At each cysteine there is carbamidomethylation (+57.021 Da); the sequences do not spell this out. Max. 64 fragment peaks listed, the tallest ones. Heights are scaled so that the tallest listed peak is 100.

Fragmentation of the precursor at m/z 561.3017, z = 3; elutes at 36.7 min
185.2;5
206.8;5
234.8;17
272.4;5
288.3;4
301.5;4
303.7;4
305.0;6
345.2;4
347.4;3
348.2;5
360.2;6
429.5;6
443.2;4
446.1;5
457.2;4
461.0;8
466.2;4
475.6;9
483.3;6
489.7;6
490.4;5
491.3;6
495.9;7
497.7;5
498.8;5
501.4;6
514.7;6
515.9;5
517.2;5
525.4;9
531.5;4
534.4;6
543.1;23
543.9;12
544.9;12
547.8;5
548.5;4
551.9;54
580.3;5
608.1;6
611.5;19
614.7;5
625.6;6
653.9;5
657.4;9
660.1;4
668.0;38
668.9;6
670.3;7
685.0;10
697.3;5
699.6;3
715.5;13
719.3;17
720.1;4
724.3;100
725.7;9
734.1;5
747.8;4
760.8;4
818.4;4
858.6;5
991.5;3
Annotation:
m/z 991.5: y8
m/z 611.5: y10 2+ +TE
m/z 668.0: y11 2+ +L
m/z 724.3: y12 2+ +L
m/z 348.2: b3 +AYL
m/z 715.5: y12-H2O 2+
m/z 551.9: y9-H2O 2+ or b10 2+
Suggested sequence: AYLLTEPDLSFEKR 0.90
Theoretical neutral mass: 1680.8723 Da; Precursor mass error: +6.5 ppm; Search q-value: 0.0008; From protein: Phosphoenolpyruvate-protein phosphotransferase (C8U37_10192, A0A2T5IR09); Residues: 19-32; Protein's organism: Trichococcus patagoniensis; Observed mass: 1680.883 Da; Order not shown by the fragments: A1-Y2, T5-E6, P7-R14

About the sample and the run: The sample is from Trichococcus patagoniensis. Sample conditions: strain: DSM 18806T; material: cells; treatment: growth at 30 °C; extract: French press lysate, in-gel tryptic digest; fraction: gel slice b. The peptides come from proteins digested with trypsin. Measured on LTQ Orbitrap (CID). MS2 resolution: low (0.5 m/z tolerance).